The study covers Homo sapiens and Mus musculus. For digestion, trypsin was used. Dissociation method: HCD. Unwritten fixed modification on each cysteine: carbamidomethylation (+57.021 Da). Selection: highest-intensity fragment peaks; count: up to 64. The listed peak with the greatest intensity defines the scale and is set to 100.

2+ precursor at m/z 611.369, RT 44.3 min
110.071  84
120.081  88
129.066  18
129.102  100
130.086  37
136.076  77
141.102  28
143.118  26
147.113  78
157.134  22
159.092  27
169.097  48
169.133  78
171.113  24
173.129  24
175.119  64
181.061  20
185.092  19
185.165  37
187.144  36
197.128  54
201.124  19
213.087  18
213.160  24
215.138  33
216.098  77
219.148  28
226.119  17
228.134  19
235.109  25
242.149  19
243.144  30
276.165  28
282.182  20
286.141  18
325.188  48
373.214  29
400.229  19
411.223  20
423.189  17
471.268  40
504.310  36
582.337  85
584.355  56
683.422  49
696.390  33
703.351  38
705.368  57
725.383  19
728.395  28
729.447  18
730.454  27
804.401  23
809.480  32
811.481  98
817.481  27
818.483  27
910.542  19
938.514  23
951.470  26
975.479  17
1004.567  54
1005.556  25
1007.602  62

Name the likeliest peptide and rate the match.
#1 LTPVQVLAPQR: 0.99

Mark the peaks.
y1 at 175.119; y3 at 400.229; y4 at 471.268; y5 at 584.355; y6 at 683.422; y7 at 811.481; y8 at 910.542; y9 at 1007.602; y9^2+ at 504.310; b2 at 215.138; b2-H2O at 197.128; a2 at 187.144; internal-LAP at 282.182; internal-PVQ at 325.188